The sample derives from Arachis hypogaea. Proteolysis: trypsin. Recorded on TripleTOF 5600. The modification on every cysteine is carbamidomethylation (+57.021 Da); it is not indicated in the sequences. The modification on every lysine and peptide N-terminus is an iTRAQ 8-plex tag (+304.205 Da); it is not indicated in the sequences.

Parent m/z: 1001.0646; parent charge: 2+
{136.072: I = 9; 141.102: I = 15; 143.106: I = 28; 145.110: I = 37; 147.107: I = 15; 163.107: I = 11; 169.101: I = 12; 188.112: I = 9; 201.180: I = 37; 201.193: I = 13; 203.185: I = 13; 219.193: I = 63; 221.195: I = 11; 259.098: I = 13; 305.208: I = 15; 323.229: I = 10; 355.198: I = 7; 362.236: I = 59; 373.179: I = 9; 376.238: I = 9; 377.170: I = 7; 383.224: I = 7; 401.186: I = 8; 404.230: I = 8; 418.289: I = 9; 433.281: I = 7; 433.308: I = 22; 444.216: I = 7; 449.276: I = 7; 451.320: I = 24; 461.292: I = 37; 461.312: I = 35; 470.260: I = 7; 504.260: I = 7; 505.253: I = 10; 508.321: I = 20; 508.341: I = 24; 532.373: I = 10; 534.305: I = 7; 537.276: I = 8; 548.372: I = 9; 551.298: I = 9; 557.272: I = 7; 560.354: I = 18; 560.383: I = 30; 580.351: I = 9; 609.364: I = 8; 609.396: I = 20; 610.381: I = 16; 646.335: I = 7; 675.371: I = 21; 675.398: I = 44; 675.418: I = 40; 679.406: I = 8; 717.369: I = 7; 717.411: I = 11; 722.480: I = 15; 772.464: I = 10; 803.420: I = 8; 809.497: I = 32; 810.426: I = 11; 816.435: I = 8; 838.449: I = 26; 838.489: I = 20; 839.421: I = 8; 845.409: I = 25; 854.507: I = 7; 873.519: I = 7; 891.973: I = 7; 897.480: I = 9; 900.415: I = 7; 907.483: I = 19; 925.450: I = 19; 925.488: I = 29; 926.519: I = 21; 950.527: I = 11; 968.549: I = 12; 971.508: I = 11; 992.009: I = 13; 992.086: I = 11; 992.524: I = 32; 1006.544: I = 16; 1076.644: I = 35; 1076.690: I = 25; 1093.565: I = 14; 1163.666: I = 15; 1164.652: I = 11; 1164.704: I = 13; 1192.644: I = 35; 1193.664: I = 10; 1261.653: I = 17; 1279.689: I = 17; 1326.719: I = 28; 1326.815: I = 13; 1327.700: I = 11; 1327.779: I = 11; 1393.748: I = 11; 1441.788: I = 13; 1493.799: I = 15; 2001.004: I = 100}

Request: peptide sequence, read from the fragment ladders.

The precursor at m/z 1001.0646 with charge 2+ has a neutral mass of 2000.115 Da.

In the y series, reading runs from the C-terminus and begins at water plus a proton (19.018):
y1 451.320: +432.302 = K(+304.21)
y2 508.341: +57.021 = G
y3 609.396: +101.055 = T
y4 722.480: +113.084 = L/I
y5 809.497: +87.017 = S
y? 1076.644: +267.147 = a gap, not read here
The gap from the last y ion to the whole peptide (MH+) is 924.48, which corresponds to a gap, not read here

b series, read from the N-terminus, starting from a proton (1.007):
b1 362.236: +361.229 = G with the terminal +304.21
b? 675.398: +313.162 = a gap, not read here
b? 838.449: +163.051 = Y
b? 925.488: +87.039 = S
b? 1093.565: +168.077 = a gap that could be A + P
b? 1192.644: +99.079 = V
b? 1279.689: +87.045 = S

Combined: G{313.162}YS{168.077}VSLTGK. These steps give only the mass of each gap. Any L could be I.

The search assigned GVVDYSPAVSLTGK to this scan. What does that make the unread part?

313.162 = VVD (calculated 313.164)
168.077 = PA (calculated 168.090)
Total: 2000.140 Da calculated, 2000.115 Da from the precursor.

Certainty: 99%
Annotation: 362.236 b1 | 675.398 b4 | 1192.644 b9 | 1076.644 y8 | 809.497 y5 | 925.488 b6 | 838.449 b5 | 451.320 y1 | 508.341 y2 | 433.308 a2 | 609.396 y3 | 907.483 b6-H2O | 1279.689 b10 | 1261.653 b10-H2O | 1493.799 b12 | 722.480 y4 | 1093.565 b8 | 1441.788 y11 | 1164.652 a9 | 992.086 precursor-H2O(2+) | 532.373 a3 | 355.198 SPAV internal